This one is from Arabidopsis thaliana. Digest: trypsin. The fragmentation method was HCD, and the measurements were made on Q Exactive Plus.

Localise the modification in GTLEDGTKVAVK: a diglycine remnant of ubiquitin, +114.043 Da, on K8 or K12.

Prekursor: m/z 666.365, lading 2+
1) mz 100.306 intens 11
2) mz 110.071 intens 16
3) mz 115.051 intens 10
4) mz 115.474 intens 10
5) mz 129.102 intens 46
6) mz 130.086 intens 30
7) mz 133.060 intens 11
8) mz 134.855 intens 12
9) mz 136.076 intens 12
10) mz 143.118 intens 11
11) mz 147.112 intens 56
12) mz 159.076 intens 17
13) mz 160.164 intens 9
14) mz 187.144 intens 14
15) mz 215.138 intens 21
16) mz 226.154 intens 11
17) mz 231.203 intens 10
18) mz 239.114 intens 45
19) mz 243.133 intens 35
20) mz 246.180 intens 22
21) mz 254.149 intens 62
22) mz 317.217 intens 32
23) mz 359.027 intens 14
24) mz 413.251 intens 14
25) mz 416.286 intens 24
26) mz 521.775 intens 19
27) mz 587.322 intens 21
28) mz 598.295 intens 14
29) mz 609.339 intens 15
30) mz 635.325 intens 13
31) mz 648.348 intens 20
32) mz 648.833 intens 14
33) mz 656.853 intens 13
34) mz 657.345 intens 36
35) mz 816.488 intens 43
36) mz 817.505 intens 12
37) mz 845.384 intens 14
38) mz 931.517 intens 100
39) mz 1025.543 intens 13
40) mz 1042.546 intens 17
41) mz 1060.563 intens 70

What is seen for y1 at 147.112, y3 at 317.217 and y4 at 416.286 fits K8 and does not fit K12. The site turns out to be K8: GTLEDGTK(+114.04)VAVK.

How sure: confident
Fragment ions:
  931.517 y8
  1060.563 y9
  254.149 b3-H2O
  147.112 y1
  129.102 y1-H2O
  816.488 y7
  243.133 int(LE)
  317.217 y3
  130.086 y1-NH3
  416.286 y4
  246.180 y2
  215.138 int(TL)
  587.322 y10²⁺
  521.775 y9-H2O²⁺
  1042.546 y9-H2O
  159.076 b2
  187.144 int(TL-CO)
  413.251 int(K(+114.04)VA)